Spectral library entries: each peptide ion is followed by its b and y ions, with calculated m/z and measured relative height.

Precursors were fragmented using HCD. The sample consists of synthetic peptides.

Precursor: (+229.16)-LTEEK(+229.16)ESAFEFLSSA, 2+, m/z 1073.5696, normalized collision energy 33
177.087 4 y2 | 264.119 3 y3 | 573.345 3 b3
638.363 14 b7^2+ | 673.882 22 b8^2+ | 702.387 5 b4
747.416 29 b9^2+ | 811.938 100 b10^2+ | 885.472 68 b11^2+
942.014 28 b12^2+ | 985.530 12 b13^2+ | 1029.046 2 b14^2+
1059.645 1 b5 | 1188.688 3 b6 | 1275.720 2 b7
1346.757 3 b8 | 1493.825 3 b9 | 1622.868 2 b10

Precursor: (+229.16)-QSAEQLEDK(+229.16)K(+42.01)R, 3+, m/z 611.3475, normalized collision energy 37
175.119 46 y1 | 345.224 8 y2 | 351.745 100 y3^2+
358.229 32 b1 | 409.258 28 y4^2+ | 445.261 20 b2
473.780 6 y5^2+ | 516.298 32 b3 | 530.322 6 y6^2+
594.351 21 y7^2+ | 645.341 47 b4 | 658.872 4 y8^2+
694.391 8 y9^2+ | 702.482 14 y3 | 737.907 31 y10^2+
744.409 13 b9^2+ | 773.399 36 b5 | 817.509 6 y4
829.462 31 b10^2+ | 886.483 11 b6 | 946.552 8 y5
1015.526 8 b7 | 1059.636 5 y6 | 1130.553 18 b8
1187.695 2 y7 | 1316.737 2 y8 | 1474.806 2 y10

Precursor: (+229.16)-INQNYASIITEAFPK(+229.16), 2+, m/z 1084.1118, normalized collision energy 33
343.254 13 b1 | 376.276 7 y1 | 457.297 7 b2
473.328 100 y2 | 585.356 7 b3 | 620.397 17 y3
691.434 12 y4 | 699.399 9 b4 | 820.477 5 y5
862.462 9 b5 | 921.524 9 y6 | 933.499 9 b6
1020.531 10 b7 | 1034.608 8 y7 | 1133.615 10 b8
1147.692 2 y8 | 1234.724 3 y9 | 1246.699 7 b9
1305.762 3 y10 | 1347.747 2 b10 | 1468.825 1 y11
1476.790 4 b11 | 1547.827 5 b12 | 1694.895 5 b13

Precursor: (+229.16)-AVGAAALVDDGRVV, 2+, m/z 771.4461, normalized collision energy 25
301.207 24 b1 | 400.276 24 b2 | 430.277 100 y4
457.297 4 b3 | 528.334 12 b4 | 545.304 72 y5
599.371 18 b5 | 660.331 8 y6 | 663.372 30 b12^2+
670.409 11 b6 | 712.907 29 b13^2+ | 759.400 6 y7
783.493 14 b7 | 872.484 8 y8 | 882.561 14 b8
997.588 46 b9 | 1014.558 6 y10 | 1112.615 61 b10
1142.616 18 y12 | 1241.685 15 y13